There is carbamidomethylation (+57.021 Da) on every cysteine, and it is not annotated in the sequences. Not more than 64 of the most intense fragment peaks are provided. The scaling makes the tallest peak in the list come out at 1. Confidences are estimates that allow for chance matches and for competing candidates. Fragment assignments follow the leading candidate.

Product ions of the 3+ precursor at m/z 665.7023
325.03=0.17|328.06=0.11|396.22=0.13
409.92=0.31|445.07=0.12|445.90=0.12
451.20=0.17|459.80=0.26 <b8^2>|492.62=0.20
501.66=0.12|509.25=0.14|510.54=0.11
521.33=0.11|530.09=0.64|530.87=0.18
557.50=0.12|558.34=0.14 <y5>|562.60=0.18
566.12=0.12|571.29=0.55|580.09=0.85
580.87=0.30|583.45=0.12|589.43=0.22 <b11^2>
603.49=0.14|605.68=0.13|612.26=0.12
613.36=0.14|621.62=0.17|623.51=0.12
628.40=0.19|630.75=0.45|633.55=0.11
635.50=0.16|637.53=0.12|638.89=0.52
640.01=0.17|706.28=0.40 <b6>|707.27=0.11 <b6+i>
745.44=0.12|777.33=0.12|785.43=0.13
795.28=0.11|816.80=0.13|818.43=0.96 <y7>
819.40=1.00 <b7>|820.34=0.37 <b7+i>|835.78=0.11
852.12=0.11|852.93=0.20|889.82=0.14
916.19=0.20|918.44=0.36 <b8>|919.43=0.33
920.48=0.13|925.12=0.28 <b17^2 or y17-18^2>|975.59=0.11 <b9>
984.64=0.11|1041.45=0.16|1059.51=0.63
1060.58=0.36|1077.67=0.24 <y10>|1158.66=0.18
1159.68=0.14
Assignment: KNTTFNIVGTTYPINLAK (99%)
Mods: none; Formula: C91H147N23O27; Theoretical neutral mass: 1994.0837 Da; Error: +0.7 ppm; Matched intensity: 29%; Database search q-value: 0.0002; Organism: Mus musculus; Precursor neutral mass: 1994.085 Da

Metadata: Species in the dataset: Mus musculus and Rattus norvegicus. Sample conditions: material: brain membrane fraction; treatment: affinity purification with anti-GBRA1; method: Orbitrap Elite, CID top10. Digestion of the proteins employed trypsin. MS2 resolution: low (0.5 m/z tolerance).